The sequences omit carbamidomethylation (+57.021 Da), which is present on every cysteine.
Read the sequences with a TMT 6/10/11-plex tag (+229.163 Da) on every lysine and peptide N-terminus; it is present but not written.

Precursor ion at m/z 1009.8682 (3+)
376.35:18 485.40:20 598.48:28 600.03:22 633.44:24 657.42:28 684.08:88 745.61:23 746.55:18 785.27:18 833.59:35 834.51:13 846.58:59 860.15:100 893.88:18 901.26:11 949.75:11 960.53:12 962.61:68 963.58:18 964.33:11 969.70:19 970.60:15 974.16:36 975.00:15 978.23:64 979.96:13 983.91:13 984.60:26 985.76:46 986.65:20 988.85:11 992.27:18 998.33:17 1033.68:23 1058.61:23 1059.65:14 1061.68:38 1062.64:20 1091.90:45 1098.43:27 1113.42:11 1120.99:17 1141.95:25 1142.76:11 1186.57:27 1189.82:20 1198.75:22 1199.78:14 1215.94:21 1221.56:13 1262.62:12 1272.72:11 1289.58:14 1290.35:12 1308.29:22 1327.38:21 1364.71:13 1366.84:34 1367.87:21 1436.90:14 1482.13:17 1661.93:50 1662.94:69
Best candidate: AIALFTPDACGLSDPAHVESLQEK (0.99)
Elemental formula: C128[13C]8H217N31[15N]2O42S; Calculated monoisotopic mass: 3026.5789 Da; Share of listed intensity explained: 55%; Protein match: Nuclear receptor subfamily 2 group F member 6 (NR2F6, P10588); Taxon: Homo sapiens
Assignments:
376.35 y1
485.40 b3
598.48 b4
600.03 y8^2
633.44 y3
657.42 y16^3
684.08 y10^2
745.61 b5
746.55 y4
785.27 y12^2
833.59 y5
834.51 y5 M+1
846.58 b6
962.61 y6
963.58 y6 M+1
985.76 y16^2
1033.68 b18^2
1058.61 b8
1059.65 b8 M+1
1061.68 y7
1062.64 y7 M+1
1091.90 y18^2
1098.43 b19^2
1141.95 b20^2 or y19^2
1198.75 y8
1199.78 y8 M+1
1215.94 y20^2
1366.84 y10
1367.87 y10 M+1
1661.93 b14

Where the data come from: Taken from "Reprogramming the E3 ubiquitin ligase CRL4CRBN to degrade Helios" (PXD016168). Sample species: Homo sapiens. The sample: run type: fraction series; strain: Jurkat; material: cells; health: T-cell acute lymphoblastic leukemia cell line; time: 4 hours; tmt channels: vehicle (DMSO) x3, ALV1 1 µM, ALV2 1 µM; fraction: 13. The digesting enzyme was trypsin. Instrument used: Orbitrap Fusion Lumos. Fragmentation used: CID. Fragment tolerance: 0.5 m/z.